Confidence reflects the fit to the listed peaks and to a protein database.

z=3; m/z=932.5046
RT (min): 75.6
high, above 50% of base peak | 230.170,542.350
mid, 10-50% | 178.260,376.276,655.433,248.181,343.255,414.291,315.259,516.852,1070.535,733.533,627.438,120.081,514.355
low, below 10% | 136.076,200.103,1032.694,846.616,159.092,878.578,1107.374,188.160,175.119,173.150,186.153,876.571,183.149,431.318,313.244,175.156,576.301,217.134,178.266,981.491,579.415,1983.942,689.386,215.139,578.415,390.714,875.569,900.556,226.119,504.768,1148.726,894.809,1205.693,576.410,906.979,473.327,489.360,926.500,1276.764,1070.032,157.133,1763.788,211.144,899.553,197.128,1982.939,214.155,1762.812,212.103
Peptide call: (tmt)-IAQIPFCGEIDCEDWIK(tmt)K(tmt), probability 0.99
Elemental formula: C119[13C]12H206N25[15N]3O34S2
Calculated mass: 2794.5006 Da
Precursor mass error: -3.1 ppm
Matched intensity: 63%
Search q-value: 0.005
Neutral mass: 2794.492 Da
Order not shown by the fragments: P5-F6, C7-C12, E13-D14
Fragment matches: immonium F = 120.081 | immonium W = 159.092 | IP-CO internal = 183.149 | AQ internal = 200.103 | IP internal = 211.144 | tag ion = 230.170 | a1 = 315.259 | b1 = 343.255 | y1 = 376.276 | b2 = 414.291 | a3 = 514.355 | y4++ = 516.852 | b3 = 542.350 | a4 = 627.438 | b4 = 655.433 | y2 = 733.533 | y3 = 846.616 | b6 = 899.553 | precursor-H2O+++ = 926.500 | y4 = 1032.694 | y6 = 1276.764

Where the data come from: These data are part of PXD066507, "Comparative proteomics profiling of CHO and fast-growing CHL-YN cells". This one is from Cricetulus griseus. RIPA lysis, DTT/iodoacetamide, SP3 cleanup, on-bead trypsin digestion, TMT10plex labelling, pooling, basic reversed-phase fractionation into 24 fractions; nanoLC C18 90 min gradient, Orbitrap Fusion Lumos, data-dependent top-15 HCD MS2. Conditions of this sample: tmt channels: CHO-K1-IgG cells, CHL-YN-IgG cells, lung tissue (triplicates); fraction: 12. For digestion, trypsin was used. The fragmentation method was HCD, and the measurements were made on Orbitrap Fusion Lumos.